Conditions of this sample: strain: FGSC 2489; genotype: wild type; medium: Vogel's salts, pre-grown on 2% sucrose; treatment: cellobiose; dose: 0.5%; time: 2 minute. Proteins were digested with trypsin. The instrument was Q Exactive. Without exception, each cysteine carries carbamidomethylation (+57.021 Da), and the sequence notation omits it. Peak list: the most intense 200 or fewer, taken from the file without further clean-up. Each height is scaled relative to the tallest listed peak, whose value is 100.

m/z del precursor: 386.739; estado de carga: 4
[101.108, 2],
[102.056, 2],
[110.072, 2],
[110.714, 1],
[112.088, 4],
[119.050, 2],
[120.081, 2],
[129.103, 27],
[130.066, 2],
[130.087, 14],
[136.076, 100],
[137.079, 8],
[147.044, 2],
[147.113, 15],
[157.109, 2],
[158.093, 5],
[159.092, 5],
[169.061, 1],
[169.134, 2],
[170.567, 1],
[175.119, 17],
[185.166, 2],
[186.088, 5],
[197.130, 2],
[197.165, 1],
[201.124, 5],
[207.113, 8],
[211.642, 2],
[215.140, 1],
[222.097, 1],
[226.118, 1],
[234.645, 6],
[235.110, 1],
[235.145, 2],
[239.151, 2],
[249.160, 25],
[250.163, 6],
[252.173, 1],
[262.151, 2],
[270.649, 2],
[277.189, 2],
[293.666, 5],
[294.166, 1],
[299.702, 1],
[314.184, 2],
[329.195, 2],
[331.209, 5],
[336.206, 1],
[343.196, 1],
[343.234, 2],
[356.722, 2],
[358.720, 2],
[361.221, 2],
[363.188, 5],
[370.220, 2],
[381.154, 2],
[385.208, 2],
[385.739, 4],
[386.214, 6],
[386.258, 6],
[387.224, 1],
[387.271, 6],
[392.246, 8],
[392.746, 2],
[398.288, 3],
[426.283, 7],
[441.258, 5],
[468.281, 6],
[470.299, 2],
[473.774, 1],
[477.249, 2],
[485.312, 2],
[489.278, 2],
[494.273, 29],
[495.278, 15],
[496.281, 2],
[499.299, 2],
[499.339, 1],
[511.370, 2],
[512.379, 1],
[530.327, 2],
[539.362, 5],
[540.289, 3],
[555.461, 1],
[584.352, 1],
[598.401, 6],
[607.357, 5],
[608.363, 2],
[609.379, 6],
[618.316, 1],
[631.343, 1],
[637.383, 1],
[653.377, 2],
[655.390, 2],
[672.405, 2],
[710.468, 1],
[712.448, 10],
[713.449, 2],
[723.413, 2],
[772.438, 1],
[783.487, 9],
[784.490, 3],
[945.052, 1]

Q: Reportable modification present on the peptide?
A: No reportable modification.

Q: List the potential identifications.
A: KKLDLYANVRPVK - 0.99

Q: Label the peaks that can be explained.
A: 147.11: y1 | 343.23: y3 | 499.34: y4 | 712.45: y6 | 356.72: y6 2+ | 783.49: y7 | 392.25: y7 2+ | 530.33: y9 2+ | 129.10: b2 2+ | 485.31: b4 | 598.40: b5 | 299.70: b5 2+ | 473.77: b8 2+ | 130.09: y1-NH3 | 468.28: b4-NH3 | 234.65: b4-NH3 2+ | 101.11: a1 | 158.09: internal AN-CO | 169.13: internal PV-CO | 186.09: internal AN | 197.13: internal PV | 207.11: internal YA-CO | 235.11: internal YA | 370.22: internal NVR | 441.26: internal ANVR | 470.30: internal KLDL | 112.09: imm. R-NH3 | 136.08: imm. Y | 137.08: imm. Y isotope | 235.15: b4-NH3 2+ isotope | 392.75: y7 2+ isotope | 713.45: y6 isotope | 784.49: y7 isotope

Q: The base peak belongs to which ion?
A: The ion imm. Y gives the peak at m/z 136.076; it corresponds to the immonium ion of tyrosine.